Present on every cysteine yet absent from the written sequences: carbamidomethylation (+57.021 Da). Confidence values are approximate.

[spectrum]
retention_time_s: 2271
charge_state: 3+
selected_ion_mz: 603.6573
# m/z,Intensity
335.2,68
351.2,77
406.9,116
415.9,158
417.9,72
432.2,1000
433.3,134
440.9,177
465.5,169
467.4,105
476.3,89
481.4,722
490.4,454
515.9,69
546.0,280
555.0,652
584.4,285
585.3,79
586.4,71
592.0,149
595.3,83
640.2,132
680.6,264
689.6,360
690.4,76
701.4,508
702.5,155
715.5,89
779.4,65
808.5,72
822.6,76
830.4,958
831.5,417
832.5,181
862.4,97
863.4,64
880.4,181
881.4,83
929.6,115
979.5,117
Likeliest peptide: VVHASDK(+42.01)TVEVK(+42.01)PGMK
ID confidence: fairly high, 85%
Modified residues: acetylation on K7 and acetylation on K12
Error: -0.1 ppm
Intensity explained: 87%
Source protein: Histone acetyltransferase p300 (EP300, Q09472)
Taxon: Homo sapiens
Neutral mass: 1807.950 Da
Identified fragments: 335.2 y3 | 351.2 y6++ | 415.9 y7++ | 432.2 y4 | 433.3 y4 13C | 440.9 b8++ | 465.5 y8++ | 476.3 b5-H2O | 481.4 b9-H2O++ | 490.4 b9++ | 515.9 y9++ | 546.0 b10-H2O++ | 555.0 b10++ | 584.4 y5-H2O | 592.0 y10-H2O++ | 595.3 b11-H2O++ | 680.6 b12-H2O++ | 689.6 b12++ | 701.4 y6 | 702.5 y6 13C | 779.4 b7 | 830.4 y7 | 831.5 y7 13C | 862.4 b8-H2O | 880.4 b8 | 881.4 b8 13C | 929.6 y8 | 979.5 b9

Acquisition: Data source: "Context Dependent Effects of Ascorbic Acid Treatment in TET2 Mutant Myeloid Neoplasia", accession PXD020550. Biological source: Homo sapiens. The digesting enzyme was trypsin. Instrument and fragmentation method: LTQ Orbitrap Elite, CID. Fragment tolerance: 0.5 m/z.